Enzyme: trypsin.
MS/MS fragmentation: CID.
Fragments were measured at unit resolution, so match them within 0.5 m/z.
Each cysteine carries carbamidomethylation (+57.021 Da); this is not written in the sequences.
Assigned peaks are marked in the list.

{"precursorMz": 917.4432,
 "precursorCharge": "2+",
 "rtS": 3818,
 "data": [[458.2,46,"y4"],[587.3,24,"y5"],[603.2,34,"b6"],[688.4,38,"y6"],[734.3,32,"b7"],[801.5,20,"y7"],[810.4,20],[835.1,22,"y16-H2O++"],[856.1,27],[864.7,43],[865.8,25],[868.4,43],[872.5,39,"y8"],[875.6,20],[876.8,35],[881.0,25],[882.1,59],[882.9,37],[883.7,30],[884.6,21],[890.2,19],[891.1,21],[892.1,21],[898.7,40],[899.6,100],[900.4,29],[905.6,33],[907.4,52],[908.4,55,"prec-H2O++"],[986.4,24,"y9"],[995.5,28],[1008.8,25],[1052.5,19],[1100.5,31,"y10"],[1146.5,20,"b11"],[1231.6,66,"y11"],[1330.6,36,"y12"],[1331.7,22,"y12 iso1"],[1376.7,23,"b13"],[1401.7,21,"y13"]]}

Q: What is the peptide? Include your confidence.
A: FGDIAVMNNALTEGPER (prob. 99%)

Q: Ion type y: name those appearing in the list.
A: y4, y5, y6, y7, y8, y9, y10, y11, y12 and y13.